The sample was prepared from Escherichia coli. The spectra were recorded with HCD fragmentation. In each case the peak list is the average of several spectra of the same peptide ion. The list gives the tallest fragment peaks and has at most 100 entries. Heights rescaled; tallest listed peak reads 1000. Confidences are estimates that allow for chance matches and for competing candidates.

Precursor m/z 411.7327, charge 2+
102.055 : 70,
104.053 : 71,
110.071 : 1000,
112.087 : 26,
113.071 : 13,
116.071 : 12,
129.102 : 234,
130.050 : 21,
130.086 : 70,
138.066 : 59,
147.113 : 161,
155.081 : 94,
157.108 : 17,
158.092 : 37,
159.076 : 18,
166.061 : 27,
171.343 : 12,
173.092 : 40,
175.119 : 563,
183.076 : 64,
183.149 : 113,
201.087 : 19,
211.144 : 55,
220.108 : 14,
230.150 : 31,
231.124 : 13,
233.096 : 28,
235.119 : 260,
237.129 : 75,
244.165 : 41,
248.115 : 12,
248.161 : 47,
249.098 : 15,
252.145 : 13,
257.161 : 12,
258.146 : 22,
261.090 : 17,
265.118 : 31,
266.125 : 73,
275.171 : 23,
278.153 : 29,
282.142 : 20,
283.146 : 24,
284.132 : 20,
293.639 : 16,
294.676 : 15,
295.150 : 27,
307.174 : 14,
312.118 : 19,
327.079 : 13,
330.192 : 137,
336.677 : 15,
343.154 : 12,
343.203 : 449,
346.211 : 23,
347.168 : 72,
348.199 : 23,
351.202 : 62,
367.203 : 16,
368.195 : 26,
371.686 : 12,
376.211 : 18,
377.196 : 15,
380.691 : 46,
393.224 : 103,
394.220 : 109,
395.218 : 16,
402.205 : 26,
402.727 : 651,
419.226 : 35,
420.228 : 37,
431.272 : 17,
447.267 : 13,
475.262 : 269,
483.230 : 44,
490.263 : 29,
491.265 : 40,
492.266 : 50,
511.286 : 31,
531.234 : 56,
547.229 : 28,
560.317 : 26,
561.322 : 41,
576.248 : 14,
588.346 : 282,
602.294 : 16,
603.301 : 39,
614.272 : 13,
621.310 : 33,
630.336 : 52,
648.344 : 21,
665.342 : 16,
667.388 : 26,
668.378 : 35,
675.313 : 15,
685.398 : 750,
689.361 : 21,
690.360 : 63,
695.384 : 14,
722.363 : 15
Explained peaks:
ion	m/z
y1	175.119
y3	347.168
y4	475.262
y5	588.346
y5^2+	294.676
y6	685.398
y6^2+	343.203
b2	235.119
b3	348.199
b6	648.344
y1-H2O	157.108
y1-NH3	158.092
y6-H2O	667.388
y6-NH3	668.378
b3-H2O	330.192
b6-H2O	630.336
precursor-H2O^2+	402.727
internal PL-CO	183.149
internal PL	211.144
internal PLKGD	511.286
imm H	110.071
imm R-NH3	112.087
Peptide call: HPLKGDR
Confidence in the match: 95%
Formula: C35H59N13O10
Monoisotopic mass: 821.4508 Da
Matched intensity: 64%
Backbone bonds with an ion: 5 of 6
From protein: Exoribonuclease 2 (rnb, P30850)
Position in protein: 135-141
Residues the ladder does not order: G5-D6